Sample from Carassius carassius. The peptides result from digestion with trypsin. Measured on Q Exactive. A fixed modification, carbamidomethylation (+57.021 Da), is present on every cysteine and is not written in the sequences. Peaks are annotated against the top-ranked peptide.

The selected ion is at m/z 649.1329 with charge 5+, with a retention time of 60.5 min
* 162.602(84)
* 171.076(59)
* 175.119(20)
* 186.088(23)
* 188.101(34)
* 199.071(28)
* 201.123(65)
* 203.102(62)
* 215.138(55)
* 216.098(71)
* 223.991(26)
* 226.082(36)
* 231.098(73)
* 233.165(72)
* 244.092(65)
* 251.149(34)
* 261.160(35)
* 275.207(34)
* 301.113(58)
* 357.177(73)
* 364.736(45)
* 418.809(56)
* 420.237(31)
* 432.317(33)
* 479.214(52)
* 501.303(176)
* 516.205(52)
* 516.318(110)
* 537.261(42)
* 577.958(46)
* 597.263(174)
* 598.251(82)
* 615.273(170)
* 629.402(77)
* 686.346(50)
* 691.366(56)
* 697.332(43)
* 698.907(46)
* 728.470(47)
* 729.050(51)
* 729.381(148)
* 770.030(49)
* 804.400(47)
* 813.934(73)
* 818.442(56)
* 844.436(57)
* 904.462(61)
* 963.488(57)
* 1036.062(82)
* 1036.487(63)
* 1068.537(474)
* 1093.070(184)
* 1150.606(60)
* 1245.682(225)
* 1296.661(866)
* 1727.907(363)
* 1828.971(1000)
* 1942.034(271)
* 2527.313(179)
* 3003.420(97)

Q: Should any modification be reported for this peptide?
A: Reportable modification: yes; deamidation on N16.

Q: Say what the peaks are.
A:
mz,ion
275.207,y2
501.303,y4
629.402,y5
728.470,y6
364.736,y6^2
698.907,y12^2
813.934,y14^2
1727.907,y15
1828.971,y16
1942.034,y17
1036.062,y18^2
1093.070,y19^2
729.050,y19^3
216.098,b2
516.205,b5
615.273,b6
199.071,b2-NH3
597.263,b6-H2O
598.251,b6-NH3
188.101,a2
186.088,internal-GQ
201.123,internal-VT
203.102,internal-TT
215.138,internal-IT
226.082,internal-NE-H2O
231.098,internal-TE
244.092,internal-NE
301.113,internal-DGQ
357.177,internal-ELN

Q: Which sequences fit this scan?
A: NTDGQVVTELNEITTN(deam)DKPKAEDVKPEKK 0.95

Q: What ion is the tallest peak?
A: For m/z 1828.971, the assignment is y16: the last 16 residues (TTNDKPKAEDVKPEKK), charge 1+.